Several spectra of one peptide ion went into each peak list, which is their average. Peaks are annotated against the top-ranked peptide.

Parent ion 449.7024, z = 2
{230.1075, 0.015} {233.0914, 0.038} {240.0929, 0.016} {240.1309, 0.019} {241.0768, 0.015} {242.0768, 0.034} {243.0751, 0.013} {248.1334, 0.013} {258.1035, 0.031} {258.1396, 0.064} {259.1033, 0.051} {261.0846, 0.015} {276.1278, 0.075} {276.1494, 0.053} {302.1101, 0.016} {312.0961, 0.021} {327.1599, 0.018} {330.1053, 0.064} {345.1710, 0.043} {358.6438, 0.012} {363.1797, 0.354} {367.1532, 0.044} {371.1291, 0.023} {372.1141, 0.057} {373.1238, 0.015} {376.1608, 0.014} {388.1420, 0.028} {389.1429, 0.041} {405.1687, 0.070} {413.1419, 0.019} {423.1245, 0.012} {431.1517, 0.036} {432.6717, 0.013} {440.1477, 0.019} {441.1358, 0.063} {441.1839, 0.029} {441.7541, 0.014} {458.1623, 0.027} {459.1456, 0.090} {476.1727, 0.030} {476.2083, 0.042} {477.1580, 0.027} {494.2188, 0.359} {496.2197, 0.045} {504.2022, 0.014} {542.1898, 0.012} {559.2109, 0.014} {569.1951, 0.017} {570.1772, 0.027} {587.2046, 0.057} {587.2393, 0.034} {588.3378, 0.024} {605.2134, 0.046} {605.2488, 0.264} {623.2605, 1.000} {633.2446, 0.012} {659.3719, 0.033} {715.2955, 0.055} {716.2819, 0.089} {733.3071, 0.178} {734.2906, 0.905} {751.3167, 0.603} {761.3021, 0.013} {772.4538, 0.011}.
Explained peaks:
m/z 276.1494: y2
m/z 363.1797: y3
m/z 494.2188: y4
m/z 751.3167: y6
m/z 376.1608: y6²⁺
m/z 276.1278: b2
m/z 405.1687: b3
m/z 258.1396: y2-H2O
m/z 345.1710: y3-H2O
m/z 476.2083: y4-H2O
m/z 605.2488: y5-H2O
m/z 733.3071: y6-H2O
m/z 367.1532: y6-H2O²⁺
m/z 259.1033: b2-NH3
m/z 388.1420: b3-NH3
m/z 248.1334: a2
m/z 441.1839: precursor-NH3²⁺
m/z 230.1075: int(QE-CO)
m/z 233.0914: int(EM-CO)
m/z 240.0929: int(QE-H2O)
m/z 243.0751: int(EM-H2O)
m/z 258.1035: int(QE)
m/z 261.0846: int(EM)
m/z 371.1291: int(QEM-H2O)
m/z 389.1429: int(QEM)
m/z 476.1727: int(QEMS)
m/z 477.1580: int(EMSE)
Sequence: FQEMSEK (confidence 99%)
Modified residues: none | Molecular formula: C38H59N9O14S | Calculated monoisotopic mass: 897.3902 Da | Stretches of unproven order: E6-K7

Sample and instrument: Sample origin: Zea mays. The spectra were recorded with CID fragmentation.